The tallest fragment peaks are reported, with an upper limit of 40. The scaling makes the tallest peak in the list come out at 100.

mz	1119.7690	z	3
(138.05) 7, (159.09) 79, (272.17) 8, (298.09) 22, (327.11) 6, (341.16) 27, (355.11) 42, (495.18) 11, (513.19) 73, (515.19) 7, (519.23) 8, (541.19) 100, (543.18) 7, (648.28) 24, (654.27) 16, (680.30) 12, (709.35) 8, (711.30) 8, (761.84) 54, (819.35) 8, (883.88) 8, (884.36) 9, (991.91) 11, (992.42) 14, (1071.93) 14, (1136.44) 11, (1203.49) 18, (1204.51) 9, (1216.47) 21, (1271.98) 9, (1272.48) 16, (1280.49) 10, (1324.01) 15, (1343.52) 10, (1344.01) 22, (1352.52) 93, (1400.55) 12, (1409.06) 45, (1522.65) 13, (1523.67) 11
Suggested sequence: C[Pyro-carbamidomethyl]GPGWLGSQC[Carbamidomethyl]EC[Carbamidomethyl]SEEDYRPSQQDEC[Carbamidomethyl]SPR, 70%; else something else, 30%
Measured neutral mass: 3356.285 Da
What each peak is: y2 272.17 | y4 519.23 | y5 648.28 | y10 1203.49 | y11^2 680.30 | y12 1522.65 | y12^2 761.84 | y13^2 819.35 | y14^2 883.88 | y16^2 991.91 | y17^2 1071.93 | y18^2 1136.44 | y19^2 1216.47 | y20^2 1280.49 | y21^2 1324.01 | y22^2 1352.52 | y23^2 1409.06 | b3 298.09 | b4 355.11 | b5 541.19 | b6 654.27 | b7 711.30 | y20-NH3^2 1271.98 | y22-H2O^2 1343.52 | y22-NH3^2 1344.01 | y23-NH3^2 1400.55 | a4 327.11 | a5 513.19 | internal PGW 341.16 | immonium W 159.09 | y20-NH3^2 iso1 1272.48

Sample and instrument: The specimen is from Homo sapiens. Conditioned media (48 h supplement-free culture or L-PRF), 3 kDa ultrafiltration, BCA assay, 10 µg protein trypsin digested; 0.5 µg peptides on Ultimate 3000 nano-LC with Orbitrap Exploris 480, label-free quantitation. Experimental condition: material: L-PRF conditioned medium; extract: conditioned medium, 3 kDa ultrafiltration. The enzyme used for digestion was trypsin. The technique used to fragment the peptides was HCD.